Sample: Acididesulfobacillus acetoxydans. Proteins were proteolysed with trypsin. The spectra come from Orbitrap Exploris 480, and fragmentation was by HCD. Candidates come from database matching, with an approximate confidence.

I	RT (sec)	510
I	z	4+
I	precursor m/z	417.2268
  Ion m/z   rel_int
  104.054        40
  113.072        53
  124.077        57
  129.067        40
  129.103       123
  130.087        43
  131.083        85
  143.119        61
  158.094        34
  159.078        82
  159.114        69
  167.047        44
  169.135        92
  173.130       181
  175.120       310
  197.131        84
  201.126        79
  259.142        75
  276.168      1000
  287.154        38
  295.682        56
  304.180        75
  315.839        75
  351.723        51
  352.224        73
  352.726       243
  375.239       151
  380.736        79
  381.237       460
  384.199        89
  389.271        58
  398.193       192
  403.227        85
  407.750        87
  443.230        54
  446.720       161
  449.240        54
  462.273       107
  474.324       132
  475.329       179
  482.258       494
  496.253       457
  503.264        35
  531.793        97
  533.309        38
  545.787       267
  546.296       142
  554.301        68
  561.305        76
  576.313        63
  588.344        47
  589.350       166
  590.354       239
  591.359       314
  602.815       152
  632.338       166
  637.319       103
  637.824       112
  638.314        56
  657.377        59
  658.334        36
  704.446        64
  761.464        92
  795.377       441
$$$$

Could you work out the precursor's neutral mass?
1664.878 Da, i.e. (m/z − 1.00728) × 4.

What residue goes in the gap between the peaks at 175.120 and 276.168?
The residue mass of threonine (T) is 101.048, which matches the gap of 101.048.

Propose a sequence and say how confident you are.
GTVDREHPVVNSVTR (99%)

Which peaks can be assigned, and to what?
ion	m/z
y1	175.12
y2	276.17
y3	375.24
y4	462.27
y5	576.31
b2	159.08
b7	795.38
b7^2	398.19
b8^2	446.72
b9^2	496.25
b10^2	545.79
b11^2	602.82
y1-17	158.09
y2-17	259.14
y6-18	657.38
b12-18^2	637.32
a2	131.08
int PV-28	169.14
int TV-28	173.13
int PV	197.13
int TV	201.13
b12-18^2 isotope	637.82

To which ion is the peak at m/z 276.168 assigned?
The peak at m/z 276.168 is assigned to y2, which represents the last 2 residues (TR), charge 1+.